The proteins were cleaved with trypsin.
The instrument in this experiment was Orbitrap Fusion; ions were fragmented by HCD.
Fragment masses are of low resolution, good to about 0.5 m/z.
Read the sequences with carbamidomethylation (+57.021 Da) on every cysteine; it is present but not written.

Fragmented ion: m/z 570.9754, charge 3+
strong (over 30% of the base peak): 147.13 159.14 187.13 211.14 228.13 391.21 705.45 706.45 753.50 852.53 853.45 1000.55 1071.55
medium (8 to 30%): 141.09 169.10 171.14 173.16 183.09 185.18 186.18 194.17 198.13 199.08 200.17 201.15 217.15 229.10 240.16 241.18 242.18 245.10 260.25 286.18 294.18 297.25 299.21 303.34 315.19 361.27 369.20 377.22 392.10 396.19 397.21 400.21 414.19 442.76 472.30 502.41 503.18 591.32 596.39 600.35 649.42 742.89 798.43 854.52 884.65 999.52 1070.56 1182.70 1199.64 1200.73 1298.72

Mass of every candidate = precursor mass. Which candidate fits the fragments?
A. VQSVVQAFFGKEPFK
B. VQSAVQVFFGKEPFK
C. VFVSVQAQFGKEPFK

A

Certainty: 99%
Explained peaks:
y1+ 147.13
a2+ 200.17
b2-NH3+ 211.14
b2+ 228.13
y2+ 294.18
b3-H2O+ 297.25
b3+ 315.19
y3+ 391.21
y3+ 13C 392.10
b4-H2O+ 396.19
b4-NH3+ 397.21
b4+ 414.19
b11++ 596.39
y11++ 649.42
y6+ 705.45
y13++ 742.89
y7+ 852.53
y8+ 999.52
y9+ 1070.56